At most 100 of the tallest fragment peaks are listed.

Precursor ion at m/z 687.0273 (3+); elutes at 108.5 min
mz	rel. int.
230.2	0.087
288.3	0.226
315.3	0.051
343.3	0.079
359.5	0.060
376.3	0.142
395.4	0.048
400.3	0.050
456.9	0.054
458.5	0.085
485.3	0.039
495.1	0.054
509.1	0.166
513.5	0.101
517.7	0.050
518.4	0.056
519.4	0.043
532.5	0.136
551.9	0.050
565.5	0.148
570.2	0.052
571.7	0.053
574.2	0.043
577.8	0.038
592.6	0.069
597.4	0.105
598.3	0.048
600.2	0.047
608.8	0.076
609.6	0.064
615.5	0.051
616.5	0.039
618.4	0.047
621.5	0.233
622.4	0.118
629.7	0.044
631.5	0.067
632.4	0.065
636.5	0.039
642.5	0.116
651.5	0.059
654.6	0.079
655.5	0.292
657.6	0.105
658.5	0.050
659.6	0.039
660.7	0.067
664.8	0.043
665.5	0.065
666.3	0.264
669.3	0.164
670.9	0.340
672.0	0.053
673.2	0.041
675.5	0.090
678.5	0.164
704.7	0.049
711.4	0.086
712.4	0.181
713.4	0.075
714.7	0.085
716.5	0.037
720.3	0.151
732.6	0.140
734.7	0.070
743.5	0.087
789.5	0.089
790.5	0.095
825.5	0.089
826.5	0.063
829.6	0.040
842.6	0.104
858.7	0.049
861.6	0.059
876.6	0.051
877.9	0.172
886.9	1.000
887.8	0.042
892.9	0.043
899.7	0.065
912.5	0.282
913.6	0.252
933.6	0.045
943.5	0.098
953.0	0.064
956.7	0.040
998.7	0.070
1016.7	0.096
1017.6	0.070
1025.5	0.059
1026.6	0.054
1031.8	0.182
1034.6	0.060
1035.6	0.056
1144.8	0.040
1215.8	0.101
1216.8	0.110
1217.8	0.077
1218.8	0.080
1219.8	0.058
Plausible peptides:
1. [TMT6plex]-LYDPASGTISLDGHDIR (very strong)
Modifications: a TMT 6/10/11-plex tag on the N-terminus | Elemental formula: C87[13C]4H144N23[15N]O30 | Theoretical neutral mass: 2058.0585 Da | Precursor mass error: +0.8 ppm | Organism: Homo sapiens | Precursor neutral mass: 2058.060 Da
Labelled peaks: y(2) +IR at 288.3 | y(5) +GHD at 597.4 | y(6) +D at 712.4 | y(7) +L at 825.5 | y(8) +S at 912.5 | y(8)^2 at 456.9 | y(9) +I at 1025.5 | y(9)^2 at 513.5 | y(10)^3 +T at 376.3 | y(13)^2 +ASG at 670.9 | y(14)^2 +P at 720.3 | b(1) +[TMT6plex]-L at 343.3 | b(3) +YD at 621.5 | b(5) +PA at 789.5 | b(6) +S at 876.6 | b(7) +G at 933.6 | b(8) +T at 1034.6 | b(8)-H2O^2 at 509.1 | b(9)-H2O^2 at 565.5 | a(1) at 315.3 | y(5) 13C at 598.3 | b(3) 13C at 622.4 | y(6) 13C at 713.4

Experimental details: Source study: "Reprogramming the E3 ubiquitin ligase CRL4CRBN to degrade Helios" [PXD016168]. This sample is of Homo sapiens origin. Recorded for this sample: run type: fraction series; strain: Jurkat; material: cells; health: T-cell acute lymphoblastic leukemia cell line; time: 4 hours; tmt channels: vehicle (DMSO) x3, ALV1 1 µM, ALV2 1 µM; fraction: 18. The peptides result from digestion with trypsin. Spectra from Orbitrap Fusion Lumos, fragmentation method CID. Fragments were measured at unit resolution, so match them within 0.5 m/z.